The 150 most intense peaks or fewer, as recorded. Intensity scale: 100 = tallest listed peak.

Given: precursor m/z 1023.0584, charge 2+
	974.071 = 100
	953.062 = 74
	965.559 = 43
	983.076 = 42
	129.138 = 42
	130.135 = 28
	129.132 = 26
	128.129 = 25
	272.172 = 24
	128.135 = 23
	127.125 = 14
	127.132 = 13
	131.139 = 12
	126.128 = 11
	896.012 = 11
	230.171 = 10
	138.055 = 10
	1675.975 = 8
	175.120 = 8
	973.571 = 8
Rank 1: (tmt)-GAK(tmt)EEHGGLIRS(ph)PR 60%
Precursor neutral mass: 2044.102 Da
Peak labels: 126.128: tag reporter, 127.125: tag reporter, 127.132: tag reporter, 128.129: tag reporter, 128.135: tag reporter, 129.132: tag reporter, 129.138: tag reporter, 130.135: tag reporter, 131.139: tag reporter, 175.120: y1, 230.171: cleaved tag, 272.172: y2, 973.571: b5, 974.071: precursor-98^2+, 1675.975: b12-98

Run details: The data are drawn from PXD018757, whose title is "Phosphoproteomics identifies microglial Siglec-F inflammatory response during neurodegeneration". The sample under study is from Mus musculus. Protease used: trypsin. Fragmented using HCD.